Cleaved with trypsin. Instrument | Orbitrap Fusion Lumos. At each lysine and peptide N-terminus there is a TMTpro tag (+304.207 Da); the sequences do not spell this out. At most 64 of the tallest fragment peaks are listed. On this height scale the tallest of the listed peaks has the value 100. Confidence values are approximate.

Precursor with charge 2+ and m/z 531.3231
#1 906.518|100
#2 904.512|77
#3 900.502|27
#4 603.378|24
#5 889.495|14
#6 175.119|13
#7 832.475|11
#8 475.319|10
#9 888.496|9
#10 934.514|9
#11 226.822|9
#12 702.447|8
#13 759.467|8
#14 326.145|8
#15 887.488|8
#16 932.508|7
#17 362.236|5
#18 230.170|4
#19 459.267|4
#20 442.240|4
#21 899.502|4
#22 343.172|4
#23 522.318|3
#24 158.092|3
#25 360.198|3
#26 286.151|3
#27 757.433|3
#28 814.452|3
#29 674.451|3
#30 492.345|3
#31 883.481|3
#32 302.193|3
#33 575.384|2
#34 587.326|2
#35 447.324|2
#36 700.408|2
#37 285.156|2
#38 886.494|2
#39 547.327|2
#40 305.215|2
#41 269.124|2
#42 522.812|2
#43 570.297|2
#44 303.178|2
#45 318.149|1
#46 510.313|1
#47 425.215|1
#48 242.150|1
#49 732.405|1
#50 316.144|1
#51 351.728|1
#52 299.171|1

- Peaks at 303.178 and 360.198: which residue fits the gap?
  Observed difference: 57.020. Matching residue: glycine (G). Residue mass: 57.021.

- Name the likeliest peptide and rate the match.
  GLQVGQR
ID confidence: confident

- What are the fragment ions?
  158.092 (y(1)-NH3), 175.119 (y(1)), 285.156 (QVG internal), 286.151 (y(2)-NH3), 303.178 (y(2)), 305.215 (intact tag), 343.172 (y(3)-NH3), 360.198 (y(3)), 362.236 (b(1)), 442.240 (y(4)-NH3), 447.324 (a(2)), 459.267 (y(4)), 475.319 (b(2)), 522.318 (precursor-H2O²⁺), 522.812 (precursor-NH3²⁺), 570.297 (y(5)-NH3), 575.384 (a(3)), 587.326 (y(5)), 603.378 (b(3)), 674.451 (a(4)), 700.408 (y(6)), 702.447 (b(4)), 759.467 (b(5))